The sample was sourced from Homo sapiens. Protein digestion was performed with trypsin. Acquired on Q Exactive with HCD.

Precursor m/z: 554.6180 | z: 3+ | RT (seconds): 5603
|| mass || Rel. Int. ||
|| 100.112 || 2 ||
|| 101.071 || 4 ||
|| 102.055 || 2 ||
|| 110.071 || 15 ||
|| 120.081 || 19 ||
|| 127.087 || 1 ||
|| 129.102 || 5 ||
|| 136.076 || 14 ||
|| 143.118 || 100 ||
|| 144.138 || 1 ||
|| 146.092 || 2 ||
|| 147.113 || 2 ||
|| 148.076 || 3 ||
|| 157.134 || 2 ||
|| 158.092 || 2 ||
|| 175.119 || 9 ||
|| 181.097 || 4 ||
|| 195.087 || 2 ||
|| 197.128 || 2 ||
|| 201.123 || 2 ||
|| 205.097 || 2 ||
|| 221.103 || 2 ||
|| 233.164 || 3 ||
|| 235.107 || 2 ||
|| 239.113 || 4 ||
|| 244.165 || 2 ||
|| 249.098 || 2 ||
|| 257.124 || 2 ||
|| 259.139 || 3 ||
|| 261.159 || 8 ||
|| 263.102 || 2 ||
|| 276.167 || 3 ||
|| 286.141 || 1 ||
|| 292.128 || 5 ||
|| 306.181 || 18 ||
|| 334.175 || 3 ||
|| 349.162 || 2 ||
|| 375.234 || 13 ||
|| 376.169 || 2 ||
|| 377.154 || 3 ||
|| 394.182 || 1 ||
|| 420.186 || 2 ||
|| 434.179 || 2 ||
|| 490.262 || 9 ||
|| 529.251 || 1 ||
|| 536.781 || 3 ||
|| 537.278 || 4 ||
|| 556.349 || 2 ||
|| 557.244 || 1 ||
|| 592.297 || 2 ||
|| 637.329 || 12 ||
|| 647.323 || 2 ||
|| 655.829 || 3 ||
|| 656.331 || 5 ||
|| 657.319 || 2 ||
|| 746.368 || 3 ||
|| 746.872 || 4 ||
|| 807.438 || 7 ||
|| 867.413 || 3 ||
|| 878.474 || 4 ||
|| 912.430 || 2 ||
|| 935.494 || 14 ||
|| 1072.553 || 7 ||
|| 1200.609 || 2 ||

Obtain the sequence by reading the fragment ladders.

Precursor neutral mass is 1660.832 Da (m/z 554.6180, charge state 3+).

The y series goes from the C-terminus, and its starting value is water plus a proton (19.018):
y1 175.119: +156.101 = R
y2 276.167: +101.048 = T
y3 375.234: +99.067 = V
y4 490.262: +115.028 = D
y5 637.329: +147.067 = F
y7 807.438: +170.109 = maybe A + V, or G + L/I; order not shown
y8 878.474: +71.036 = A
y9 935.494: +57.020 = G
y10 1072.553: +137.059 = H
y11 1200.609: +128.056 = Q
The whole peptide (MH+) lies 461.23 above the last y ion, matching a gap (residues unknown)

In the b series, reading runs from the N-terminus and begins at a proton (1.007):
b2 334.175: +333.168 = maybe F + W; order not shown
b ion 912.430: +578.255 = a gap (residues unknown)

Given the precursor mass, the b ion at 334.175 and the y ion at 1200.609 break bonds that are 128.06 apart: Q
Given the precursor mass, the b ion at 912.430 and the y ion at 807.438 break bonds that are 57.02 apart: G
Given the precursor mass, the b ion at 912.430 and the y ion at 637.329 break bonds that are 113.09 apart: L/I

Together the steps give [333.168]QQHGAGLFDVTR, with each open stretch written as its mass. Each L may be isoleucine.

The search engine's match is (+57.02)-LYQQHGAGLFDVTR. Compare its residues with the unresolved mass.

333.168 = (+57.02)-LY (calculated 333.169)
Calculated mass 1660.832 Da; observed 1660.832 Da.

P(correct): 0.85
Explained peaks: {"imm Q": 101.071, "imm H": 110.071, "imm F": 120.081, "imm Y": 136.076, "a1": 143.118, "y1-NH3": 158.092, "y1": 175.119, "internal HG": 195.087, "internal VT": 201.123, "internal LF-CO": 233.164, "internal FD-CO": 235.107, "internal QQ": 257.124, "y2-NH3": 259.139, "internal LF": 261.159, "internal FD": 263.102, "y2": 276.167, "internal YQ": 292.128, "a2": 306.181, "b2": 334.175, "y3": 375.234, "internal QQH": 394.182, "internal YQQ": 420.186, "y4": 490.262, "y10²⁺": 536.781, "internal YQQH": 557.244, "y11-NH3²⁺": 592.297, "y5": 637.329, "y12-H2O²⁺": 655.829, "y12-NH3²⁺": 656.331, "y13²⁺": 746.368, "y13²⁺ M+1": 746.872, "y7": 807.438, "y8": 878.474, "b8": 912.430, "y9": 935.494, "y10": 1072.553, "y11": 1200.609}